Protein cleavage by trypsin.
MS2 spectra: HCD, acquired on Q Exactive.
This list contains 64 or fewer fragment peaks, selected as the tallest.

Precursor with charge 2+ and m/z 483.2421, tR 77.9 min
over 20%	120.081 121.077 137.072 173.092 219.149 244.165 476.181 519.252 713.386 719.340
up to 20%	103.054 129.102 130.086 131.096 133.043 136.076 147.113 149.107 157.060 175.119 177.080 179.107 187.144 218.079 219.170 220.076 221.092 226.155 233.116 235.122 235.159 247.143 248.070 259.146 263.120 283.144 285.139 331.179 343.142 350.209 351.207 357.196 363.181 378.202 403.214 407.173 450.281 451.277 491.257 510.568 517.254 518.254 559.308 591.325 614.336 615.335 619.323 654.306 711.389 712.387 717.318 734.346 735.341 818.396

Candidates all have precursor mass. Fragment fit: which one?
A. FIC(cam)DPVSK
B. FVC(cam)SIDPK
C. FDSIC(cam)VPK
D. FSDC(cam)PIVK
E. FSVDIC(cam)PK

Choose B, FVC(cam)SIDPK.

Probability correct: 0.99
Peak labels: F immonium at 120.081, y1-18 at 129.102, y1-17 at 130.086, C(cam) immonium at 133.043, y1 at 147.113, a2 at 219.149, internal-C(cam)S-28 at 220.076, y2-18 at 226.155, y2 at 244.165, b2 at 247.143, internal-C(cam)S at 248.070, b3 at 407.173, internal-C(cam)SID at 476.181, y5 at 559.308, y6 at 719.340, y7 at 818.396